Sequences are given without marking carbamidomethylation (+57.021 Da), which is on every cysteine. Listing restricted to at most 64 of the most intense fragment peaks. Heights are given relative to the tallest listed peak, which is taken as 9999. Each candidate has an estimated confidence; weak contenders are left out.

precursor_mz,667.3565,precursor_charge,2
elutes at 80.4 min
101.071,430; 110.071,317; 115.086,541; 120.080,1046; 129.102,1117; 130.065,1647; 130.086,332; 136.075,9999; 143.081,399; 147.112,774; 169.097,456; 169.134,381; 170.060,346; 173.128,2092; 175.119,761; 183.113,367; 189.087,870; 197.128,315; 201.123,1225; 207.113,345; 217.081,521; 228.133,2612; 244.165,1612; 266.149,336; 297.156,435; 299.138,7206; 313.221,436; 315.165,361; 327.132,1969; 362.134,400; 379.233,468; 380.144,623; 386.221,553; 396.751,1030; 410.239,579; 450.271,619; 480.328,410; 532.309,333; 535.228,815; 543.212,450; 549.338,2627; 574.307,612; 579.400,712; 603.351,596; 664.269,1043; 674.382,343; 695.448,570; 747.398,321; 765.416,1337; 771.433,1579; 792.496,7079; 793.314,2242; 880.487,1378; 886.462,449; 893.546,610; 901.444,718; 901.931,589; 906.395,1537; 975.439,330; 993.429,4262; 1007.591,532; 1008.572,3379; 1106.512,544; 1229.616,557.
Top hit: YYNTPPAIAVPK - 90%
Chemical formula: C64H96N14O17
Mass error: -7.0 ppm
Residues whose order the peaks leave open: P6-V10
Interpreted peaks:
101.071,430 [n/a]; 110.071,317 [n/a]; 115.086,541 [n/a]; 120.080,1046 [n/a]; 129.102,1117 [y1-H2O]; 130.065,1647 [n/a]; 130.086,332 [y1-NH3]; 136.075,9999 [immonium Y]; 143.081,399 [n/a]; 147.112,774 [y1]; 169.097,456 [n/a]; 169.134,381 [n/a]; 170.060,346 [n/a]; 173.128,2092 [n/a]; 175.119,761 [n/a]; 183.113,367 [n/a]; 189.087,870 [n/a]; 197.128,315 [n/a]; 201.123,1225 [n/a]; 207.113,345 [n/a]; 217.081,521 [n/a]; 228.133,2612 [n/a]; 244.165,1612 [y2]; 266.149,336 [int PPA]; 297.156,435 [n/a]; 299.138,7206 [a2]; 313.221,436 [n/a]; 315.165,361 [n/a]; 327.132,1969 [b2]; 362.134,400 [n/a]; 379.233,468 [int PPAI]; 380.144,623 [n/a]; 386.221,553 [n/a]; 396.751,1030 [y8++]; 410.239,579 [n/a]; 450.271,619 [int PPAIA]; 480.328,410 [n/a]; 532.309,333 [n/a]; 535.228,815 [n/a]; 543.212,450 [n/a]; 549.338,2627 [int PPAIAV]; 574.307,612 [n/a]; 579.400,712 [n/a]; 603.351,596 [n/a]; 664.269,1043 [n/a]; 674.382,343 [n/a]; 695.448,570 [y7]; 747.398,321 [n/a]; 765.416,1337 [n/a]; 771.433,1579 [n/a]; 792.496,7079 [y8]; 793.314,2242 [n/a]; 880.487,1378 [n/a]; 886.462,449 [n/a]; 893.546,610 [y9]; 901.444,718 [n/a]; 901.931,589 [n/a]; 906.395,1537 [n/a]; 975.439,330 [n/a]; 993.429,4262 [n/a]; 1007.591,532 [y10]; 1008.572,3379 [n/a]; 1106.512,544 [n/a]; 1229.616,557 [n/a].
Apparently also in the isolation window: GGLLSLEEACER, 2+, precursor 667.32. Ions: y1 175.119, b3 228.133, y4 535.228, y5 664.269, y6 793.314, y7 906.395, y8 993.429, y9 1106.512

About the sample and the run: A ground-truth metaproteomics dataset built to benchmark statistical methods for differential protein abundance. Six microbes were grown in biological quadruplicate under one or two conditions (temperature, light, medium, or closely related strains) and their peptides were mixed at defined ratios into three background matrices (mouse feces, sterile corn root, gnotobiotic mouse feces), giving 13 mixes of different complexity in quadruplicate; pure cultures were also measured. Digestion of the proteins employed trypsin. Fragment spectra were generated by HCD and measured on Orbitrap Exploris 480.